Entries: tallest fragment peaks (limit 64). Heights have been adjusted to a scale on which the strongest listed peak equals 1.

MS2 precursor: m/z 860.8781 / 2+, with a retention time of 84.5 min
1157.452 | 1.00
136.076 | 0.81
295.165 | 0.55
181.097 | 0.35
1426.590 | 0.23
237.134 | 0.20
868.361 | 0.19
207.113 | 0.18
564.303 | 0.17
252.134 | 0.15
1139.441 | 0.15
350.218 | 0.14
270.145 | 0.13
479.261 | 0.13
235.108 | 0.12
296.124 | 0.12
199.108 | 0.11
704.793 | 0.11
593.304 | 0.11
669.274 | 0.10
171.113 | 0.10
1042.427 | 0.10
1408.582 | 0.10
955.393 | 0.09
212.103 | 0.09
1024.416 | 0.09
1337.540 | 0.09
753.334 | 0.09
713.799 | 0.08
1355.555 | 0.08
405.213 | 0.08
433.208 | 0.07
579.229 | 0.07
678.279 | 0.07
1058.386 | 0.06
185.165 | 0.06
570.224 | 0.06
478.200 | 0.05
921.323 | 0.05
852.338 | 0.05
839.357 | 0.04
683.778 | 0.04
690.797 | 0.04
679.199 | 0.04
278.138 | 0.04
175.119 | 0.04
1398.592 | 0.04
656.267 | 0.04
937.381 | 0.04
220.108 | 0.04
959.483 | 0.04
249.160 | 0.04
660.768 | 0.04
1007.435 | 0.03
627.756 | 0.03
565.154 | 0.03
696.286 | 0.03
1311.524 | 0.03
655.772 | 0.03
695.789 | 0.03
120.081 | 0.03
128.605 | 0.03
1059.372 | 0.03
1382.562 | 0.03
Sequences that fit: {"VHIENC(cam)DSSDPTAYL": "very high"}
Modified residues: carbamidomethylation on C6; Formula: C72H109N19O28S; Calculated monoisotopic mass: 1719.7410 Da; Matched intensity: 83%; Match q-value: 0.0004; Protein: Leukocyte cell-derived chemotaxin-2 (LECT2, O14960); Location: 137-151; Precursor neutral mass: 1719.742 Da; Cleavage: one end was not made by the enzyme
Explained peaks:
1157.452 | 1.00 b10
136.076 | 0.81 imm. Y
295.165 | 0.55 y2
181.097 | 0.35 int(PT-H2O)
1426.590 | 0.23 b13
237.134 | 0.20 b2
868.361 | 0.19 b7
207.113 | 0.18 int(AY-CO)
564.303 | 0.17 y5
252.134 | 0.15 int(PTA-H2O)
1139.441 | 0.15 b10-H2O
350.218 | 0.14 b3
270.145 | 0.13 int(PTA)
479.261 | 0.13 b4
235.108 | 0.12 int(AY)
296.124 | 0.12 n/a
199.108 | 0.11 int(PT)
704.793 | 0.11 b13-H2O 2+
593.304 | 0.11 b5
669.274 | 0.10 b12-H2O 2+
171.113 | 0.10 int(PT-CO)
1042.427 | 0.10 b9
1408.582 | 0.10 b13-H2O
955.393 | 0.09 b8
212.103 | 0.09 n/a
1024.416 | 0.09 b9-H2O
1337.540 | 0.09 b12-H2O
753.334 | 0.09 b6
713.799 | 0.08 b13 2+
1355.555 | 0.08 b12
405.213 | 0.08 n/a
433.208 | 0.07 int(PTAY)
579.229 | 0.07 b10 2+
678.279 | 0.07 b12 2+
1058.386 | 0.06 n/a
185.165 | 0.06 n/a
570.224 | 0.06 b10-H2O 2+
478.200 | 0.05 b8 2+
921.323 | 0.05 n/a
852.338 | 0.05 n/a
839.357 | 0.04 n/a
683.778 | 0.04 n/a
690.797 | 0.04 n/a
679.199 | 0.04 n/a
278.138 | 0.04 n/a
175.119 | 0.04 n/a
1398.592 | 0.04 a13
656.267 | 0.04 n/a
937.381 | 0.04 b8-H2O
220.108 | 0.04 n/a
959.483 | 0.04 n/a
249.160 | 0.04 n/a
660.768 | 0.04 n/a
1007.435 | 0.03 n/a
627.756 | 0.03 b11 2+
565.154 | 0.03 n/a
696.286 | 0.03 n/a
1311.524 | 0.03 n/a
655.772 | 0.03 n/a
695.789 | 0.03 n/a
120.081 | 0.03 n/a
128.605 | 0.03 n/a
1059.372 | 0.03 n/a
1382.562 | 0.03 n/a

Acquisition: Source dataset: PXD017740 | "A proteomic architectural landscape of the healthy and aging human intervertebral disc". Sample source (organism): Homo sapiens. Enzyme: trypsin. Mass spectrometer: Orbitrap Fusion Lumos. Fragmentation method: HCD.